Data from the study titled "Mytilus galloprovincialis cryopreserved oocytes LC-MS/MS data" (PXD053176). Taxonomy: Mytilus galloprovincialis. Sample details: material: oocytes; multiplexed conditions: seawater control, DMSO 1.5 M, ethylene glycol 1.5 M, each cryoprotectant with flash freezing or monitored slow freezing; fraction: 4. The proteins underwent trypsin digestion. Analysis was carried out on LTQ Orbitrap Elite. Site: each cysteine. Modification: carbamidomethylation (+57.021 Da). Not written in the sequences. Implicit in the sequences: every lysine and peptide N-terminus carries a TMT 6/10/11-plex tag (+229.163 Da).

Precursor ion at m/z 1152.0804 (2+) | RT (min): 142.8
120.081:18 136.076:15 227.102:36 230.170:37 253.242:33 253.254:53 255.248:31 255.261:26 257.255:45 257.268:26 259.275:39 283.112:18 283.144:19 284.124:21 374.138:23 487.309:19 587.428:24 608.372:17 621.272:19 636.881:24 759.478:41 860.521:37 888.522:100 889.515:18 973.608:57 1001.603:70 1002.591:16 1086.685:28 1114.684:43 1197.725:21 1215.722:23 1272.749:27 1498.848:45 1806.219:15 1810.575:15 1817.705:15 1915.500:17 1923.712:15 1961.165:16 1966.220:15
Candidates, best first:
1. KGDEIITGPEM(+15.99)YFEAE 99%
Theoretical neutral mass: 2302.1445 Da | Precursor mass error: +0.8 ppm | Share of listed intensity explained: 56% | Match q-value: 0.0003 | Taxon: Mytilus galloprovincialis | Stretches of unproven order: G2-D3, P9-E10, M11-E16
Annotation:
120.081	imm(F)
136.076	imm(Y)
230.170	whole tag
284.124	GPE internal
374.138	PEM(+15.99) internal
587.428	b1
636.881	b8(2+)
759.478	b3
860.521	a4
888.522	b4
973.608	a5
1001.603	b5
1086.685	a6
1114.684	b6
1197.725	b7-H2O
1215.722	b7
1272.749	b8
1498.848	b10